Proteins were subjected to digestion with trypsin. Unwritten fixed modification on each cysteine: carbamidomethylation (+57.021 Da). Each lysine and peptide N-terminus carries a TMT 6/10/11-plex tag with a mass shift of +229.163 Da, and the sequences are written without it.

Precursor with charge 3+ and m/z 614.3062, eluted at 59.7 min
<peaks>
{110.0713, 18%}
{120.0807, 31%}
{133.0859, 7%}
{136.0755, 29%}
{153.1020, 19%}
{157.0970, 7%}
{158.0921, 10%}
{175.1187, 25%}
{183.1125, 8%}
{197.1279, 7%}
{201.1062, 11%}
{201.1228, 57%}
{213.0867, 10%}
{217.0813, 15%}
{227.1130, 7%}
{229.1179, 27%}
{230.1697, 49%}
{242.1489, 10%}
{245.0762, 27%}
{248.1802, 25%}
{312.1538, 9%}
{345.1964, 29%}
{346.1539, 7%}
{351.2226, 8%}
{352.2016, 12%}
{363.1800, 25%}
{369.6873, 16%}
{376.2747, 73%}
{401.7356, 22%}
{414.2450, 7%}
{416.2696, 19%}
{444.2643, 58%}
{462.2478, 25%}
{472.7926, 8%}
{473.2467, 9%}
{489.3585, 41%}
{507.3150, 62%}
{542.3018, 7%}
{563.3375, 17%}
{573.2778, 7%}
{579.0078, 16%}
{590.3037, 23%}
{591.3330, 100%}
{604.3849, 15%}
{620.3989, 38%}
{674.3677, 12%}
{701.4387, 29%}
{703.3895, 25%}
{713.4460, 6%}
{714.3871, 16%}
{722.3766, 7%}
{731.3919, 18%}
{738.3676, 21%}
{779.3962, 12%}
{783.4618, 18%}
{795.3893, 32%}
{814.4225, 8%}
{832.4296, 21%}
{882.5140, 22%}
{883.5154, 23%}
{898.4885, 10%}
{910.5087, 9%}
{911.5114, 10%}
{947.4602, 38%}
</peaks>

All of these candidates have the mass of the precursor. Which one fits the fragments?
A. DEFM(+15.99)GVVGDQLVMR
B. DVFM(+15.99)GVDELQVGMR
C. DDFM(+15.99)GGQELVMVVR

Answer B: DVFM(+15.99)GVDELQVGMR.

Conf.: 90%
Explained peaks: 120.0807 (Imm-F); 158.0921 (y1-NH3); 175.1187 (y1); 230.1697 (intact tag); 345.1964 (b1); 346.1539 (y3-NH3); 352.2016 (y6++); 363.1800 (y3); 416.2696 (a2); 444.2643 (b2); 462.2478 (y4); 563.3375 (a3); 573.2778 (y5-NH3); 590.3037 (y5); 591.3330 (b3); 674.3677 (b4-CH4SO); 703.3895 (y6); 731.3919 (b5-CH4SO); 738.3676 (b4); 795.3893 (b5); 814.4225 (y7-H2O); 832.4296 (y7); 947.4602 (y8)